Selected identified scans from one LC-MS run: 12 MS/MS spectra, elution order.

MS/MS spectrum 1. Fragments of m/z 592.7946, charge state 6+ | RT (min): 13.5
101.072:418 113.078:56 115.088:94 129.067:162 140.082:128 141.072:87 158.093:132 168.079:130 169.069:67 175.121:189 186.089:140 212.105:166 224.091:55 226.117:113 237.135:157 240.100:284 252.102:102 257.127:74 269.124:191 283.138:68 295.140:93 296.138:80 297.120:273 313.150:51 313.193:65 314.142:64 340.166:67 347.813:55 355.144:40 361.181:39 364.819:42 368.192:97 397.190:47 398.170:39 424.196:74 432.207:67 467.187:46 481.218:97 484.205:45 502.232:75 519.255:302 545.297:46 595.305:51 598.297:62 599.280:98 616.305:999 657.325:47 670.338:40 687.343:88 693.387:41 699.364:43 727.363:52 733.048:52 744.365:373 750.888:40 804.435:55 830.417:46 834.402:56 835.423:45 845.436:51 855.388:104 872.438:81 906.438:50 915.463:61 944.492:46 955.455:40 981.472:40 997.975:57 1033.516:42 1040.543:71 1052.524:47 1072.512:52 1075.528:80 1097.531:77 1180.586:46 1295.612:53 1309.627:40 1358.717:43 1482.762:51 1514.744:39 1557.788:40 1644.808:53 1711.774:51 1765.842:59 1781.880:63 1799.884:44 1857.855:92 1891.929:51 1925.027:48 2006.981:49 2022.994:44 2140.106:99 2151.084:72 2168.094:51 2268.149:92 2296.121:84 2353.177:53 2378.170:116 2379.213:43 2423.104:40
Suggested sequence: QGAGAGGPRPQGGPRPQGGSRPQGGSAQGAQGAPSQER
Estimated confidence: 90%
Precursor error: +0.1 ppm
Intensity explained: 52%
Order not fixed by the main ion series: Q1-G2, A5-S20, R21-S26, A27-A30, S35-E37
Ion assignments:
  175.121 y1
  519.255 y4
  616.305 y5
  687.343 y6
  744.365 y7
  872.438 y8
  1781.880 y18
  186.089 b2
  257.127 b3
  314.142 b4
  2353.177 b26
  502.232 y4-NH3
  598.297 y5-H2O
  599.280 y5-NH3
  855.388 y8-NH3
  168.079 b2-H2O
  240.100 b3-NH3
  296.138 b4-H2O
  297.120 b4-NH3
  424.196 b6-H2O
  481.218 b7-H2O
  2006.981 b22-NH3
  101.072 a1
  158.093 a2
  129.067 internal GA
  212.105 internal GGP
  295.140 internal PSQ-H2O
  313.150 internal PSQ
  340.166 internal PQGG

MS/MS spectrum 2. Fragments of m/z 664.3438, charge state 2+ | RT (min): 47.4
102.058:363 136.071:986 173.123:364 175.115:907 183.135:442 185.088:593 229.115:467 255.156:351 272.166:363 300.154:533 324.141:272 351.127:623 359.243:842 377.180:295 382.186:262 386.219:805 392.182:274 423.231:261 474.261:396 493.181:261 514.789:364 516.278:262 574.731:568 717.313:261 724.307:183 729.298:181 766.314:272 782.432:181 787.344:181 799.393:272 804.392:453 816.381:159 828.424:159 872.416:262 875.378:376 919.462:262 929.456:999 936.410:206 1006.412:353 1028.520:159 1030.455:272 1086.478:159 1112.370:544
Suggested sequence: ADLVIVTDDNPR
Estimated confidence: 99%
Precursor error: -3.7 ppm
Intensity explained: 25%
Order not fixed by the main ion series: A1-L3, T7-D9
Ion assignments:
  175.115 y1
  272.166 y2
  386.219 y3
  717.313 y6
  816.381 y7
  929.456 y8
  1028.520 y9
  300.154 b3

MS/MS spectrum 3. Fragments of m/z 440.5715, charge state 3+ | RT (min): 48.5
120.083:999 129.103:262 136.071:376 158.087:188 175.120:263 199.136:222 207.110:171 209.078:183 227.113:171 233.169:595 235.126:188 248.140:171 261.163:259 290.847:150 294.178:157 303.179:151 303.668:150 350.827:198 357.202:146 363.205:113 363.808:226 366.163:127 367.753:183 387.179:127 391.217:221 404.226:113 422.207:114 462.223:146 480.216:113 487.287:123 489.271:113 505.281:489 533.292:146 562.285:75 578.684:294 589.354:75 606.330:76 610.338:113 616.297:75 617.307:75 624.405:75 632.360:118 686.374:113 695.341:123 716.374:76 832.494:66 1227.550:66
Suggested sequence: FLLDQPTTTAGR
Estimated confidence: 99%
Precursor error: +3.4 ppm
Intensity explained: 37%
Order not fixed by the main ion series: F1-L2, L3-D4, Q5-P6, A10-G11
Ion assignments:
  175.120 y1
  303.179 y3
  404.226 y4
  505.281 y5
  606.330 y6
  303.668 y6++
  261.163 b2
  489.271 b4
  233.169 a2
  120.083 immonium F

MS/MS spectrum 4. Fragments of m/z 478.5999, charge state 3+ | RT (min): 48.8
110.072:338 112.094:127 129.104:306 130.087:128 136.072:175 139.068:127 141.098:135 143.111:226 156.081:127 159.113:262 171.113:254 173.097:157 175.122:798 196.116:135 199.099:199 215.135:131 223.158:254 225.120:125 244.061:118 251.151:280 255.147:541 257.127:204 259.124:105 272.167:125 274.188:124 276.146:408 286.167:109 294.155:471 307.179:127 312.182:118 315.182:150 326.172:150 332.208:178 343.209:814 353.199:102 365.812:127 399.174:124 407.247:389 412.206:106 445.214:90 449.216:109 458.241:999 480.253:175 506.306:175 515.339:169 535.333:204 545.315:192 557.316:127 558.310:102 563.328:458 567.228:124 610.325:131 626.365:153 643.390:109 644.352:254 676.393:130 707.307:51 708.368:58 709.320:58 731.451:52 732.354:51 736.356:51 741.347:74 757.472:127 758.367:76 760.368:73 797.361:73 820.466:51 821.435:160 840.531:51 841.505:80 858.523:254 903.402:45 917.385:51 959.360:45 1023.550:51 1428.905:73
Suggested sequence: GVHLVGINSVDAPR
Estimated confidence: 99%
Precursor error: -0.6 ppm
Intensity explained: 49%
Order not fixed by the main ion series: G1-H3, N8-V10
Ion assignments:
  175.122 y1
  272.167 y2
  343.209 y3
  458.241 y4
  758.367 y7
  294.155 b3
  407.247 b4
  506.306 b5
  563.328 b6
  255.147 y2-NH3
  741.347 y7-NH3
  276.146 b3-H2O
  545.315 b6-H2O
  129.104 a2
  535.333 a6
  171.113 internal GI
  251.151 internal HL
  110.072 immonium H

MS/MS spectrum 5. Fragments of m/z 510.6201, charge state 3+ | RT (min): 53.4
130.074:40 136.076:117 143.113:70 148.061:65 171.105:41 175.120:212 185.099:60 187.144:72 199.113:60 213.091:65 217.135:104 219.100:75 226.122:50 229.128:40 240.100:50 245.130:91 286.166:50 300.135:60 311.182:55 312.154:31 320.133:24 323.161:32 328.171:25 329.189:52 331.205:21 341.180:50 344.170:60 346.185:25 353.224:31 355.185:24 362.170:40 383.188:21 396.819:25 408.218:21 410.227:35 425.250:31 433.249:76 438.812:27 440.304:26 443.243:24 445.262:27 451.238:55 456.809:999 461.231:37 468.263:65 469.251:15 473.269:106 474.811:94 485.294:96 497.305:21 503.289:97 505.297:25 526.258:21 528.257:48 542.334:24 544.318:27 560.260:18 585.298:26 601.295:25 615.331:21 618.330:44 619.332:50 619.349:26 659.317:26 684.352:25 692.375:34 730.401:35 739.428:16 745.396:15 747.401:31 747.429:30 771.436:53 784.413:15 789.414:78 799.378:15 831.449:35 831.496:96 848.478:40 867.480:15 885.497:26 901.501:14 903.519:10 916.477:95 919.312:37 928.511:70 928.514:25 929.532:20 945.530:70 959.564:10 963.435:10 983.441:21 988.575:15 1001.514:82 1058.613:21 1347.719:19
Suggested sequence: ADLATIPTYVPGRR
Estimated confidence: 90%
Precursor error: +1.5 ppm
Intensity explained: 16%
Order not fixed by the main ion series: A1-T5, Y9-V10, P11-R13
Ion assignments:
  175.120 y1
  485.294 y4
  747.429 y6
  848.478 y7
  945.530 y8
  473.269 y8++
  1058.613 y9
  730.401 y6-NH3
  831.449 y7-NH3
  928.511 y8-NH3
  136.076 immonium Y

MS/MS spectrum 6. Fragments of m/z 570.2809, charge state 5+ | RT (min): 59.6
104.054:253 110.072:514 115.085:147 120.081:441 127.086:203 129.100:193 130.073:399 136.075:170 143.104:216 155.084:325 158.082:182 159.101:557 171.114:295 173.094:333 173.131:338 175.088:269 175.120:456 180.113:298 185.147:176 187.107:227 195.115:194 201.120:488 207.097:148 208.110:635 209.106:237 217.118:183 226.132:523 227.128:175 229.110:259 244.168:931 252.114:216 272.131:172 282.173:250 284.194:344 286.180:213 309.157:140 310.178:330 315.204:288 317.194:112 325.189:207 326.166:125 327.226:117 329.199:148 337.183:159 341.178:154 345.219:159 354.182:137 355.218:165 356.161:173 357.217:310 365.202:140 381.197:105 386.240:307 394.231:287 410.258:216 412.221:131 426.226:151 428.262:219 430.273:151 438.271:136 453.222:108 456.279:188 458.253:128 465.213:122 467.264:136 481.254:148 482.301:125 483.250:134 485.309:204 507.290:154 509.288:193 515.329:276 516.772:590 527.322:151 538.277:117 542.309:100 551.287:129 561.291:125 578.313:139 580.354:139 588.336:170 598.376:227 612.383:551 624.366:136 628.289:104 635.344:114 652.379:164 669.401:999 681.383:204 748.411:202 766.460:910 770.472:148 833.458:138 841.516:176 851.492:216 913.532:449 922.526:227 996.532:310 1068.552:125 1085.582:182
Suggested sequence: MAEAANNVDVVHSHTWYAGLGGHLAAR
Estimated confidence: 90%
Precursor error: +0.4 ppm
Intensity explained: 15%
Order not fixed by the main ion series: M1-H14, T15-W16, G19-L20, G22-H23
Ion assignments:
  175.120 y1
  317.194 y3
  159.101 y3++
  430.273 y4
  624.366 y6
  681.383 y7
  851.492 y9
  922.526 y10
  1085.582 y11
  458.253 y13+++
  1068.552 y11-NH3
  175.088 a2
  104.054 immonium M
  110.072 immonium H
  136.075 immonium Y
Probably mixed in: LSVATALVAAPK (2+), giving y2 244.168, y3 315.204, y4 386.240, y5 485.309, y9 841.516

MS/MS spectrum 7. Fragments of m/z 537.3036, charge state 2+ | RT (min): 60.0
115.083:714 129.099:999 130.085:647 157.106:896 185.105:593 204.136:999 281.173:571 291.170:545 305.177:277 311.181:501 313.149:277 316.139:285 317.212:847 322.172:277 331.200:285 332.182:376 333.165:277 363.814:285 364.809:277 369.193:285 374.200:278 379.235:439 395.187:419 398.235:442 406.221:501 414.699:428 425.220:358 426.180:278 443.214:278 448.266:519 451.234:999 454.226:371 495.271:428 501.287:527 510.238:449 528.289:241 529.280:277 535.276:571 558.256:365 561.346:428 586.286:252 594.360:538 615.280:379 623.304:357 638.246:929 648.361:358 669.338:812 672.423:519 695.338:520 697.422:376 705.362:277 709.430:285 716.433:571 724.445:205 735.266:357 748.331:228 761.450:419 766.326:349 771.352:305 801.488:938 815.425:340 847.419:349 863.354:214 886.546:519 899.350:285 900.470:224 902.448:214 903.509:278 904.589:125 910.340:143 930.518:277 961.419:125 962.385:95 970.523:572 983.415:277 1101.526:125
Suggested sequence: SPQISIMLGK
Estimated confidence: 90%
Precursor error: -2.3 ppm
Intensity explained: 15%
Order not fixed by the main ion series: S1-Q3, I4-S5, G9-K10
Ion assignments:
  204.136 y2
  317.212 y3
  448.266 y4
  561.346 y5
  281.173 y5++
  761.450 y7
  313.149 b3
  130.085 y1-NH3

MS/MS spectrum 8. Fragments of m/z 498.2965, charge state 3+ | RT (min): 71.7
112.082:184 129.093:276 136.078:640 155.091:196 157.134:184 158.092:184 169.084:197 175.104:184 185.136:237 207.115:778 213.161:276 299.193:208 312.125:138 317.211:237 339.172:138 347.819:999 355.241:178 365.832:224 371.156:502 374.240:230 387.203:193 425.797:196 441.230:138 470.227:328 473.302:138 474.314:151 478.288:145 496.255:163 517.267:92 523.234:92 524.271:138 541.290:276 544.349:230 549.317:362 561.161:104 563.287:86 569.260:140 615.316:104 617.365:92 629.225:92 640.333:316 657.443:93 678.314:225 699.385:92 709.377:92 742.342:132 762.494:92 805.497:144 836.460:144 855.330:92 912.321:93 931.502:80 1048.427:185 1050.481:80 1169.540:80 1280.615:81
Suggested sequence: VPGTDVAPVIAVGLGK
Estimated confidence: 90%
Precursor error: +1.1 ppm
Intensity explained: 13%
Order not fixed by the main ion series: V1-D5, V6-A7, P8-V9, G13-K16
Ion assignments:
  374.240 y4
  473.302 y5
  544.349 y6
  657.443 y7
  470.227 b5
  640.333 b7
  836.460 b9

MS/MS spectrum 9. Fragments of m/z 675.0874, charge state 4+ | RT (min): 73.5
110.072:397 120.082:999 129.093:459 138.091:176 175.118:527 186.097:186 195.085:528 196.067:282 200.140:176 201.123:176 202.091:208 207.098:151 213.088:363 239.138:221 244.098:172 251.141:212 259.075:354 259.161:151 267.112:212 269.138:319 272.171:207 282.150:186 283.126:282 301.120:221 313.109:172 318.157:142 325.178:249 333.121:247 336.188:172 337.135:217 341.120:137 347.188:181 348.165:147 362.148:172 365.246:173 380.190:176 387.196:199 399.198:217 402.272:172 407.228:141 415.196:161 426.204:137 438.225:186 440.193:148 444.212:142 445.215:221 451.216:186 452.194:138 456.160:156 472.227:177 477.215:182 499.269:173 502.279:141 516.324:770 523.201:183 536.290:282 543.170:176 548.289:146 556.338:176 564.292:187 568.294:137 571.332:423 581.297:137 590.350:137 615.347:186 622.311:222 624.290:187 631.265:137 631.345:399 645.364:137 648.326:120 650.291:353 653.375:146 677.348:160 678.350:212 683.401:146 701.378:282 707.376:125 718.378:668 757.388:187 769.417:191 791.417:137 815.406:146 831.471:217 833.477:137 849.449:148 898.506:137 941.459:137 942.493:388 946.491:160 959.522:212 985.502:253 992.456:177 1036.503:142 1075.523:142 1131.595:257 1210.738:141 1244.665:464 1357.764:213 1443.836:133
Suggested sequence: EM(+15.99)GQNSINLAEHLLGDQLSDNVKR
Estimated confidence: 90%
Precursor error: +0.6 ppm
Intensity explained: 26%
Order not fixed by the main ion series: E1-H12, G15-D16, N21-K23
Ion assignments:
  175.118 y1
  516.324 y4
  631.345 y5
  718.378 y6
  831.471 y7
  959.522 y8
  1131.595 y10
  1244.665 y11
  1357.764 y12
  407.228 y7-H2O++
  942.493 y8-NH3
  213.088 b2-CH4SO
  259.075 b2-H2O
  333.121 internal M(+15.99)GQ
  380.190 internal EHL
  110.072 immonium H

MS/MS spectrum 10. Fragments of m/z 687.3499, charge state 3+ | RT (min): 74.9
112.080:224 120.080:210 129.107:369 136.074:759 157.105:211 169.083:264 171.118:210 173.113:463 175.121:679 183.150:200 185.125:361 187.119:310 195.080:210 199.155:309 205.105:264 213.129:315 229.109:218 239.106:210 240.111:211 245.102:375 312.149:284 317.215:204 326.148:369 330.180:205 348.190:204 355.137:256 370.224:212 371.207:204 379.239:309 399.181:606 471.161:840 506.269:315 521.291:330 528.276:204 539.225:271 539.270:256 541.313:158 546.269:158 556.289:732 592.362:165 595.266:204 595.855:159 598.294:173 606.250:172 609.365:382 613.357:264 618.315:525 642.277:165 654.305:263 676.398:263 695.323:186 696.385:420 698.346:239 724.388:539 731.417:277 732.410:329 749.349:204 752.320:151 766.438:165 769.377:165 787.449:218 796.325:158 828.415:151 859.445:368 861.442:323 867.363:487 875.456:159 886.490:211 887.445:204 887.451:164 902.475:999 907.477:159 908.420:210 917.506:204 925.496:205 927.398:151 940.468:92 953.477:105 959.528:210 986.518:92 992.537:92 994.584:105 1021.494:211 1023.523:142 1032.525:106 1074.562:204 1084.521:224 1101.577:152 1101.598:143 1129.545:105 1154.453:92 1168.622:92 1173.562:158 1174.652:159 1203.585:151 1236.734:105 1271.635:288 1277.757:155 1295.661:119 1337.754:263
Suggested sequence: ERGVNPAYVDEVLTNIDR
Estimated confidence: 99%
Precursor error: -2.7 ppm
Intensity explained: 23%
Order not fixed by the main ion series: E1-G3, V4-N5, P6-A7, E11-V12, T14-D17
Ion assignments:
  175.121 y1
  618.315 y5
  731.417 y6
  959.528 y8
  1074.562 y9
  859.445 y15++
  556.289 b5
  724.388 b7
  887.445 b8
  986.518 b9
  326.148 b3-NH3
  539.270 b5-NH3
  1084.521 b10-NH3
  696.385 a7
  136.074 immonium Y

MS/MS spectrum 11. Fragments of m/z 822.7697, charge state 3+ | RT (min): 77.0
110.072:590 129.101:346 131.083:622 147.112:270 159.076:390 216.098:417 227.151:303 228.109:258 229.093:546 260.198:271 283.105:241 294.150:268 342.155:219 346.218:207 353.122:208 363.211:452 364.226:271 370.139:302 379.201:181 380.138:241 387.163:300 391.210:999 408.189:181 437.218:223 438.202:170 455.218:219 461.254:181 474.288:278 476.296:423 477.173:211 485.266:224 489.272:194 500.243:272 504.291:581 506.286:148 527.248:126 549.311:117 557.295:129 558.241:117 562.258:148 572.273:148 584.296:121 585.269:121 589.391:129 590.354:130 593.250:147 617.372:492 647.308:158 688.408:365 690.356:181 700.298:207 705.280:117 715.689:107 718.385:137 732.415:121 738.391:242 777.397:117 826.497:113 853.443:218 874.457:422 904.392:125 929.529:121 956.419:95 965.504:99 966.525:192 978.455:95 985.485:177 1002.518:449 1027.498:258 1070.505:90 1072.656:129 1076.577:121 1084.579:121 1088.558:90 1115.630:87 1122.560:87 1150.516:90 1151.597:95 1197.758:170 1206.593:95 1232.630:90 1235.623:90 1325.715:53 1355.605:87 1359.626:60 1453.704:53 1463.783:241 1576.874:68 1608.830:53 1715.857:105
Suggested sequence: SANNLPGVHILAADQLNTYDVLK
Estimated confidence: 90%
Precursor error: -1.7 ppm
Intensity explained: 35%
Order not fixed by the main ion series: S1-A2, P6-H9, L11-N17, T18-Y19, D20-V21
Ion assignments:
  147.112 y1
  260.198 y2
  474.288 y4
  738.391 y6
  1463.783 y13
  1576.874 y14
  159.076 b2
  387.163 b4
  500.243 b5
  129.101 y1-H2O
  1076.577 y9-NH3
  370.139 b4-NH3
  437.218 b9-NH3++
  1151.597 b22-H2O++
  131.083 a2
  391.210 internal PGVH
  504.291 internal PGVHI
  617.372 internal PGVHIL
  110.072 immonium H

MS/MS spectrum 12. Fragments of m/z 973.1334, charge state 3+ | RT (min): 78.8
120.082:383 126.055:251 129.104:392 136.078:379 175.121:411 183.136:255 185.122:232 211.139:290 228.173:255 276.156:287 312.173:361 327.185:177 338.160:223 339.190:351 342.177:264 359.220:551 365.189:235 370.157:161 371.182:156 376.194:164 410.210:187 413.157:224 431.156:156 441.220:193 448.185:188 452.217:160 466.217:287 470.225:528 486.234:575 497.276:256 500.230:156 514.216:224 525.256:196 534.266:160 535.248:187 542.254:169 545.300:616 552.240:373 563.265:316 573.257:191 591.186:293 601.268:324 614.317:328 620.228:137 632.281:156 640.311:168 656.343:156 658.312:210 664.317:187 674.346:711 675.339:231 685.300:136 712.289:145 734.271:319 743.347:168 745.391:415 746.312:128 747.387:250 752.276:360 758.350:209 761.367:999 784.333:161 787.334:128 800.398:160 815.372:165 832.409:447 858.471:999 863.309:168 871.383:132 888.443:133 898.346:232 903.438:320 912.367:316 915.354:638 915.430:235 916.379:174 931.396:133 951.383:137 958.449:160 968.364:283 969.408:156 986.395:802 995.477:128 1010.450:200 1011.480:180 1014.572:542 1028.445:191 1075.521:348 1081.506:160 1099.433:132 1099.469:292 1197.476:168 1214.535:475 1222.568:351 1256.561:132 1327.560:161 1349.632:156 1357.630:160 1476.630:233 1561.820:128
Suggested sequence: TGPATPIGSDMPMTPLQFTAAAPTTGEKE
Estimated confidence: 90%
Precursor error: -3.5 ppm
Intensity explained: 17%
Order not fixed by the main ion series: T1-P6, I7-M13, P15-F18, T19-A20, T25-E27, K28-E29
Ion assignments:
  276.156 y2
  563.265 y5
  664.317 y6
  761.367 y7
  832.409 y8
  903.438 y9
  452.217 y9++
  1075.521 y11
  525.256 b6
  1256.561 b13
  1357.630 b14
  743.347 y7-H2O
  815.372 y8-NH3
  888.443 y17-NH3++
  410.210 b5-H2O
  1010.450 b11-H2O
  120.082 immonium F

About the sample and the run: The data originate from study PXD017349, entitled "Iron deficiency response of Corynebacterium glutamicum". The sample under study is from Corynebacterium glutamicum ATCC 13032. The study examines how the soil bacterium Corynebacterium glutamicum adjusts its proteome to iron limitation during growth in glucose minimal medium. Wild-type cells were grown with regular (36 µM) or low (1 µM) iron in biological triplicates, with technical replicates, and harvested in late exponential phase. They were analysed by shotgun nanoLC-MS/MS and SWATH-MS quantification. Enzyme: trypsin. Source instrument: TripleTOF 6600.